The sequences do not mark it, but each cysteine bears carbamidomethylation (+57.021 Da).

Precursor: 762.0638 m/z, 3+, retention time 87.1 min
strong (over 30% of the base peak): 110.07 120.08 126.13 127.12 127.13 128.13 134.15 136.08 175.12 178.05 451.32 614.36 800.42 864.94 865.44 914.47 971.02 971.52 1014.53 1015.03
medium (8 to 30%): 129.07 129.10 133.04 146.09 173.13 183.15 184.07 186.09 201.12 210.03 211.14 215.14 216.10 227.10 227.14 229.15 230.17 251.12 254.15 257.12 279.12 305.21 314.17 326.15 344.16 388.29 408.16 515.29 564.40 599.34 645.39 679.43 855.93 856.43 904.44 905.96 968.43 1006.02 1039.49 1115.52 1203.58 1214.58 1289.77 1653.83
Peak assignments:
129.07  b2
133.04  Imm-C(cam)
175.12  y1
257.12  b3
326.15  b4-18
344.16  b4
515.29  y4
599.34  y10^2
614.36  y5
800.42  y13^2
855.93  y14-18^2
856.43  y14-17^2
864.94  y14^2
865.44  y14^2+i
905.96  y15-17^2
914.47  y15^2
971.02  y16^2
971.52  y16^2+i
1006.02  y17-17^2
1014.53  y17^2
1015.03  y17^2+i
Best match: AGQSLVECLEQALRDVPKDR
Estimated confidence: confident, 99%
Alternatives: none
Elemental formula: C95H162N30O33S; Calculated monoisotopic mass: 2283.1641 Da; Explained intensity: 45%; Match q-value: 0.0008; Protein's organism: Mus musculus; Order not fixed by the main ion series: A1-G2, C8-E10, Q11-D15, P17-D19

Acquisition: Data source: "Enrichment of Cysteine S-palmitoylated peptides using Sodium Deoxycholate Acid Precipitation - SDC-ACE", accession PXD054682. Species listed for the study: Acyrthosiphon pisum and Mus musculus. Experimental condition: material: tissue membrane protein fraction (pooled TMT mix of six tissues); tmt channels: kidney, heart, brain, liver, brown adipose tissue, white adipose tissue (2 replicates each), tissue mixture; extract: SDC-ACE enriched de-palmitoylated peptides; method: TMTpro labelling, high pH RP fractionation, Orbitrap Exploris 480, HCD; fraction: high pH fraction 03. Digestion: trypsin. The fragments were produced by HCD.